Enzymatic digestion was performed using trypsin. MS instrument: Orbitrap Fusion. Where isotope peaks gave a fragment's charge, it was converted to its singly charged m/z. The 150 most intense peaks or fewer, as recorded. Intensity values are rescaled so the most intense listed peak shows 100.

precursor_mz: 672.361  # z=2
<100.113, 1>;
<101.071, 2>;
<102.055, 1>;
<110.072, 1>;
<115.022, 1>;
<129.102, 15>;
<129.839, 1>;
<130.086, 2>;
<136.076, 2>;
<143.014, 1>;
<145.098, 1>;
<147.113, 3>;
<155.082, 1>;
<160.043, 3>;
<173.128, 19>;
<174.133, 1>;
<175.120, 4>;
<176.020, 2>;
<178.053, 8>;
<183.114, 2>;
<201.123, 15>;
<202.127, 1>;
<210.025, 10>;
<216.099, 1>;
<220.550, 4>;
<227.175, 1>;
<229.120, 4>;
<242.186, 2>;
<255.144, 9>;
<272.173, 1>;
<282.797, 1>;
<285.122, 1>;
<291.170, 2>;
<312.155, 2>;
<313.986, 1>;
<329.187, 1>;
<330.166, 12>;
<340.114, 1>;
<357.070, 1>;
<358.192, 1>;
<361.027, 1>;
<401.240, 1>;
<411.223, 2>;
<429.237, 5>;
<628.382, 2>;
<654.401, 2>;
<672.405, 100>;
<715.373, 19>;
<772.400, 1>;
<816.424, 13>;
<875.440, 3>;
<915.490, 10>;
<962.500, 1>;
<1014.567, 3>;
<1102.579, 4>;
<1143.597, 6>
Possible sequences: {"TVEVVTPSGAVER": 0.99}
Elemental formula: C57H98N16O21
Calculated monoisotopic mass: 1342.7092 Da
Explained intensity: 39%
Bond coverage: 6 of 12
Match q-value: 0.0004
Observed mass: 1342.707 Da
Residues the ladder does not order: T1-V2, P7-E12
Annotated peaks: imm(E) (102.055), a2+ (173.128), a2+ 13C (174.133), y1+ (175.120), b2-H2O+ (183.114), b2+ (201.123), b2+ 13C (202.127), int(SGA) (216.099), int(VE) (229.120), b3-H2O+ (312.155), b3+ (330.166), y7++ (358.192), a4+ (401.240), b4-H2O+ (411.223), b4+ (429.237), y7+ (715.373), y8+ (816.424), y9+ (915.490), y10+ (1014.567), y11+ (1143.597)